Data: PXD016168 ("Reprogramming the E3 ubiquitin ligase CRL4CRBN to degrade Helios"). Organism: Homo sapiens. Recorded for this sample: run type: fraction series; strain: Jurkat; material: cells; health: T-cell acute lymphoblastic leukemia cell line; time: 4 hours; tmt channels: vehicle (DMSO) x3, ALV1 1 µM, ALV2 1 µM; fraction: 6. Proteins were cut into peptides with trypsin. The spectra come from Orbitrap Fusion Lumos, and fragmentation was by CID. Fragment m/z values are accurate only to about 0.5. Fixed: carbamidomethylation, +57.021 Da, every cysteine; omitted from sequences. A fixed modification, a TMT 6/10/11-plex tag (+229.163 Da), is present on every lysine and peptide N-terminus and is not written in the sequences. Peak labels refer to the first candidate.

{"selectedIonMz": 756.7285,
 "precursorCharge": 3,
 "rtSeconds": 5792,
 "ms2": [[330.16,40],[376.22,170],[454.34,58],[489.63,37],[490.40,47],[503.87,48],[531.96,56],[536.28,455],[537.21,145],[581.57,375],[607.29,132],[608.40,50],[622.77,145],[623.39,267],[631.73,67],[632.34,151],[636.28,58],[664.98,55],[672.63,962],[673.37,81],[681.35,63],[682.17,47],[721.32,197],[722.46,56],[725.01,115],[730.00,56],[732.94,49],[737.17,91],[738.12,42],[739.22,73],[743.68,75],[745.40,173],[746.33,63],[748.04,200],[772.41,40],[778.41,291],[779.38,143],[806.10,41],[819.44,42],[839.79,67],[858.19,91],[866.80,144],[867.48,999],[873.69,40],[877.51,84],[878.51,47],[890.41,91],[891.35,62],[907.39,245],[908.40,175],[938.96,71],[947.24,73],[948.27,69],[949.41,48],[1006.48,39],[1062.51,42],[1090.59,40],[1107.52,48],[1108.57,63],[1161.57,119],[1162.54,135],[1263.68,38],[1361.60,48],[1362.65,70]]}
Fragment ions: 376.22 y1+, 536.28 y2+, 607.29 y3+, 721.32 y4+, 778.41 y5+, 907.39 y6+, 454.34 y6++, 1006.48 y7+, 503.87 y7++, 1107.52 y8+, 819.44 b5+, 1062.51 b7+, 1161.57 b8+, 581.57 b8++, 1361.60 b10+, 681.35 b10++, 866.80 b14++, 890.41 y6-NH3+, 622.77 b9-H2O++, 672.63 b10-H2O++, 537.21 y2+ isotope, 608.40 y3+ isotope, 722.46 y4+ isotope, 779.38 y5+ isotope, 891.35 y6-NH3+ isotope, 908.40 y6+ isotope
Likeliest peptide: M(ox)ELSLENVTVEGNACK (confidence 99%)
Formula: C89[13C]8H164N22[15N]2O33S2
Calculated monoisotopic mass: 2267.1543 Da
Matched intensity: 53%
Bond coverage: 10 of 15
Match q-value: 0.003
Protein match: Telomere-associated protein RIF1 (RIF1, Q5UIP0)
Residues: 1890-1905
Taxon: Homo sapiens
Observed mass: 2267.164 Da
Order taken from the database: M1-L5, E6-N7